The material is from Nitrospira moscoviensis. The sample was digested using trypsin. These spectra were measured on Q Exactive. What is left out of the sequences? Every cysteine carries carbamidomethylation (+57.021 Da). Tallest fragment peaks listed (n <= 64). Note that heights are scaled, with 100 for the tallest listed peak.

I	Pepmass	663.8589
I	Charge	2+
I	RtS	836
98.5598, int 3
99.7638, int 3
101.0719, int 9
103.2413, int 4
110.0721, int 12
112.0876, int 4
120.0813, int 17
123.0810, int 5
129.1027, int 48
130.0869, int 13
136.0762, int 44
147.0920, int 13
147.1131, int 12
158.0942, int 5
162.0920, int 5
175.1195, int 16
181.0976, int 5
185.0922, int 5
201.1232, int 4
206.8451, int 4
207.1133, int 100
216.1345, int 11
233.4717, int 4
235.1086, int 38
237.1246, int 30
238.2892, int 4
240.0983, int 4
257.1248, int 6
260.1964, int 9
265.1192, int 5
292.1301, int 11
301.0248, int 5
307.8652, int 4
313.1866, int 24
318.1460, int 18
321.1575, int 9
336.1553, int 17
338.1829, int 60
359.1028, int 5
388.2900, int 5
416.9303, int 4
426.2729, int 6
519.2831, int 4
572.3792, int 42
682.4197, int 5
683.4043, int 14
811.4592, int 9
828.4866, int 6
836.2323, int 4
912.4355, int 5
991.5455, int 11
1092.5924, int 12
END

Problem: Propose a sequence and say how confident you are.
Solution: SFTYQQPSKLK (99%)

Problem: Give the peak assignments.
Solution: imm Q 101.0719, imm F 120.0813, y1-H2O 129.1027, y1-NH3 130.0869, imm Y 136.0762, y1 147.1131, internal-PS 185.0922, a2 207.1133, internal-SK 216.1345, b2 235.1086, internal-TY-CO 237.1246, internal-QQ 257.1248, y2 260.1964, internal-TY 265.1192, internal-YQ 292.1301, internal-PSK 313.1866, b3-H2O 318.1460, b3 336.1553, y3 388.2900, internal-PSKL 426.2729, y5 572.3792, y6-H2O 682.4197, y6-NH3 683.4043, y7-NH3 811.4592, y7 828.4866, y8 991.5455, y9 1092.5924

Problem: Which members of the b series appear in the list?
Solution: b2 and b3.